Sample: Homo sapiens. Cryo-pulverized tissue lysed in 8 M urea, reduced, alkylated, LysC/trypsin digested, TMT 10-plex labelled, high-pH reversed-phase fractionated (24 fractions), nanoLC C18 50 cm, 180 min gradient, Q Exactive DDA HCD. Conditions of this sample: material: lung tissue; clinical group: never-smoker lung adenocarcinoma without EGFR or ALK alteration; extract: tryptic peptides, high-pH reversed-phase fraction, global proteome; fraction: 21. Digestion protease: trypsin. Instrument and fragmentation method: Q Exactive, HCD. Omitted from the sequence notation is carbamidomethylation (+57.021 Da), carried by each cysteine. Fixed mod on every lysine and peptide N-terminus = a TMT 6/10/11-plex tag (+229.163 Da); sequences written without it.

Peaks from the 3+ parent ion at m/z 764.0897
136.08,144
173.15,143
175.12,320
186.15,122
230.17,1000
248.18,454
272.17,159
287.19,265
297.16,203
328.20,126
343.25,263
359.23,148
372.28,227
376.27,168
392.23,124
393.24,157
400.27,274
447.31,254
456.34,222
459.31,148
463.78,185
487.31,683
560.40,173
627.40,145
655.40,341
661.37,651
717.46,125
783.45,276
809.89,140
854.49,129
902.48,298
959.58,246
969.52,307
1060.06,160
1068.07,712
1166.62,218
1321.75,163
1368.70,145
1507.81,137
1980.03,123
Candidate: GLSPAQADSQFLENAKR
ID confidence: 99%
Close rivals: none
PTMs: only the fixed ones; Elemental formula: C94[13C]8H166N26[15N]2O31; Precursor error: -0.4 ppm; Share of listed intensity explained: 59%; Bonds covered: 10 of 16; Taxon: Homo sapiens
Ion assignments: y1 175.12, y4 717.46, y4^2+ 359.23, y6 959.58, y9 1321.75, y9^2+ 661.37, y11 1507.81, y14^2+ 902.48, b1 287.19, b2 400.27, b3 487.31, b5 655.40, b6 783.45, b7 854.49, b8 969.52, a2 372.28, a3 459.31, a5 627.40, internal-PAQ 297.16, intact tag 230.17